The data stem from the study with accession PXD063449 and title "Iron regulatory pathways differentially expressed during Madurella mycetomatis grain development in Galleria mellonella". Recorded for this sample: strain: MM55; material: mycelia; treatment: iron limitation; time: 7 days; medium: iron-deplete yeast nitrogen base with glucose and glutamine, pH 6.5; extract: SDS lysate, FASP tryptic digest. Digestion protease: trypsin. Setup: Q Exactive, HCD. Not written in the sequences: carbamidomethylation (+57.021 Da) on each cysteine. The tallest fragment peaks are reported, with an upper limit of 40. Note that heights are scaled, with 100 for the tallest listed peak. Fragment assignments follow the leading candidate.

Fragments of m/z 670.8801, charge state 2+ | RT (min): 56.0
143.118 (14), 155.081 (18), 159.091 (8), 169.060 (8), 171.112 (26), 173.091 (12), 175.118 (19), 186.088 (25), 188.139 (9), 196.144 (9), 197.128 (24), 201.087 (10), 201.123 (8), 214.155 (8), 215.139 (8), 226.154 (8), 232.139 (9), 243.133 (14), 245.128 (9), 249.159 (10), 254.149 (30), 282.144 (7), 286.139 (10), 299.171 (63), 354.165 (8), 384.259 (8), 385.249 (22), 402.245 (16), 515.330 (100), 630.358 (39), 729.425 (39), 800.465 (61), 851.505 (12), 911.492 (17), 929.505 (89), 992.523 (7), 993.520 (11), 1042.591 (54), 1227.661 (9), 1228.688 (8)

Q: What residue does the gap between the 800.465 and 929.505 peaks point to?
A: The residue mass of glutamate (E) is 129.043, which matches the gap of 129.040.

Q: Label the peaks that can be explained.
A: 143.118: a2, 171.112: b2, 173.091: internal EA-CO, 175.118: y1, 186.088: internal GQ, 201.087: internal EA, 215.139: internal IE-CO, 232.139: y2, 243.133: internal IE, 282.144: b3-NH3, 286.139: internal AVD, 299.171: b3, 402.245: y4, 515.330: y5, 630.358: y6, 729.425: y7, 800.465: y8, 911.492: y9-H2O, 929.505: y9, 1042.591: y10, 1227.661: y12

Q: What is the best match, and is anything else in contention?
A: IGQIEAVDLGLGR (prob. 99%)

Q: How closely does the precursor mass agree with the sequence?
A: Calc. m/z 670.8803, error -0.2 ppm.

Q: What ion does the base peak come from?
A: For m/z 515.330, the assignment is y5: the last 5 residues (LGLGR), charge 1+.

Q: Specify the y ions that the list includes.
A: y1, y2, y4, y5, y6, y7, y8, y9, y10 and y12.